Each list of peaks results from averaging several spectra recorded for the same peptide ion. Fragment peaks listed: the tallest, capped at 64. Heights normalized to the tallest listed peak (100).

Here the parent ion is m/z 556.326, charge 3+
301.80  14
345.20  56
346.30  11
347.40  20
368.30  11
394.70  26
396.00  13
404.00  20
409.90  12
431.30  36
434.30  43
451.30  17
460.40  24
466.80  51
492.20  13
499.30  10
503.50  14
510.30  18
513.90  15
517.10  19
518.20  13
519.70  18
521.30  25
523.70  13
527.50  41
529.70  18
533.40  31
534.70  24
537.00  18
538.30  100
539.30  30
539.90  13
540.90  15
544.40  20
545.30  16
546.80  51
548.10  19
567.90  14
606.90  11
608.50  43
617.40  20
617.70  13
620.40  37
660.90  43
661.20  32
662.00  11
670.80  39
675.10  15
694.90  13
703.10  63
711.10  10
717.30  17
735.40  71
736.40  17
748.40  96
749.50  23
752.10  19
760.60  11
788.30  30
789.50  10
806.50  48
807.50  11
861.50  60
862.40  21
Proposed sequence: VPLDLPLIADSVSSLK, secure
Modified residues: none
Elemental formula: C76H131N17O24
Calculated mass: 1665.9553 Da
Backbone bonds with an ion: 9 of 15
Source protein: GTPase-activating protein (gap1, P33277)
Location: 536-551
Protein's organism: Schizosaccharomyces pombe
Stretches of unproven order: V1-L5, S14-K16
Fragment annotation: y3+ = 347.40, y8++ = 404.00, b8++ = 431.30, y4+ = 434.30, y9++ = 460.40, b9++ = 466.80, y10++ = 517.10, y5+ = 533.40, b5+ = 538.30, b5+ 13C = 539.30, b11++ = 567.90, b12-H2O++ = 608.50, b6-H2O+ or b12++ = 617.40, y6+ = 620.40, b13++ = 660.90, y7+ = 735.40, y7+ 13C = 736.40, b7+ = 748.40, b7+ 13C = 749.50, y8+ = 806.50, y8+ 13C = 807.50, b8+ = 861.50, b8+ 13C = 862.40

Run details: Sample: Schizosaccharomyces pombe. Fragmentation = CID. Fragment m/z values are accurate only to about 0.5.